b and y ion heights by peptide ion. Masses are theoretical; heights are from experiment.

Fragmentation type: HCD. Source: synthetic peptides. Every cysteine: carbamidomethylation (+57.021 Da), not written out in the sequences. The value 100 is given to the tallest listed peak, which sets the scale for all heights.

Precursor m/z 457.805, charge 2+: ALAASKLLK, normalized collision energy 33
147.113	14	y1
185.128	53	b2
256.166	14	b3
260.197	7	y2
294.708	1	y5^2
327.203	1	b4
330.226	5	y6^2
365.745	16	y7^2
373.281	10	y3
422.287	11	y8^2
501.376	6	y4
542.330	2	b6
588.408	22	y5
655.414	4	b7
659.445	37	y6
730.482	100	y7
768.498	1	b8
843.566	3	y8

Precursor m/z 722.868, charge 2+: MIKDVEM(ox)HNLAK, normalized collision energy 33
147.113	25	y1
218.150	25	y2
245.132	19	b2
331.234	15	y3
445.277	15	y4
488.254	28	b4
557.755	26	b9^2
582.336	14	y5
587.322	13	b5
600.806	100	y10^2
614.297	8	b10^2
649.815	7	b11^2
657.348	17	y11^2
716.365	7	b6
729.371	15	y6
858.414	22	y7
957.482	29	y8
1072.509	51	y9
1200.604	36	y10

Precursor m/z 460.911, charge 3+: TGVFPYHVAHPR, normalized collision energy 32
159.076	40	b2
175.119	6	y1
258.145	20	b3
272.172	25	y2
358.701	66	y6^2
409.231	15	y3
440.233	22	y7^2
480.268	59	y4
488.759	100	y8^2
562.293	67	y9^2
579.336	56	y5
611.828	3	y10^2
640.338	15	y11^2
716.395	47	y6
879.458	26	y7
976.511	33	y8
1123.580	2	y9

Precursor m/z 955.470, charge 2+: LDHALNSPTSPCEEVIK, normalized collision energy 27
147.113	15	y1
260.197	27	y2
359.265	13	y3
366.177	61	b3
437.214	95	b4
488.308	12	y4
550.298	79	b5
617.350	5	y5
664.341	50	b6
711.820	4	b13^2
751.373	67	b7
772.885	2	y14^2
776.341	18	b14^2
825.875	10	b15^2
841.414	55	y15^2
848.426	1	b8
874.434	49	y7
882.417	8	b16^2
898.928	8	y16^2
949.474	7	b9
961.466	15	y8
1036.506	20	b10
1062.514	6	y9
1159.566	100	y10
1246.598	51	y11
1293.589	1	b12
1360.641	61	y12
1422.632	4	b13
1473.725	40	y13
1544.762	19	y14
1551.674	5	b14
1650.743	10	b15
1763.827	4	b16

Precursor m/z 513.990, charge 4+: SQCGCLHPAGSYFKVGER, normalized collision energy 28
175.119	3	y1
216.098	20	b2
294.677	2	y5^2
361.183	6	y3
368.211	2	y6^2
376.129	3	b3
404.212	4	y11^3
449.898	2	y12^3
460.251	11	y4
487.593	1	y13^3
493.259	2	y8^2
521.769	3	y9^2
540.937	4	y14^3
557.288	3	y10^2
559.944	29	y15^3
588.346	5	y5
605.814	32	y11^2
613.287	100	y16^3
674.344	8	y12^2
730.886	3	y13^2
735.415	3	y6
810.901	3	y14^2
839.412	2	y15^2
1042.532	1	y9
1113.569	1	y10
1210.621	2	y11

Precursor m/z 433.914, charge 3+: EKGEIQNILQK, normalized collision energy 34
147.113	59	y1
258.145	97	b2
275.171	44	y2
279.150	9	b5^2
315.166	9	b3
388.255	100	y3
444.209	38	b4
501.340	26	y4
557.293	21	b5
615.382	44	y5
685.352	9	b6
743.441	3	y6
799.394	15	b7

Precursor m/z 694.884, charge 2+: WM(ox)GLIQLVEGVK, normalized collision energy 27
147.113	9	y1
246.181	1	y2
303.203	10	y3
334.122	36	b2
391.143	9	b3
432.245	13	y4
443.274	2	y8^2
504.228	13	b4
531.314	10	y5
601.844	8	y11^2
617.312	6	b5
644.398	13	y6
745.370	2	b6
772.456	30	y7
858.454	2	b7
885.540	38	y8
957.523	2	b8
998.624	9	y9
1055.646	100	y10
1086.565	2	b9
1143.587	2	b10
1202.681	17	y11
1242.655	1	b11

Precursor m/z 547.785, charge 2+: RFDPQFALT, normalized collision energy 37
120.066	14	y1
233.150	12	y2
304.177	3	b2
322.661	13	b5^2
419.204	85	b3
516.257	4	b4
644.315	100	b5
791.393	39	y7
862.421	43	b7
975.505	3	b8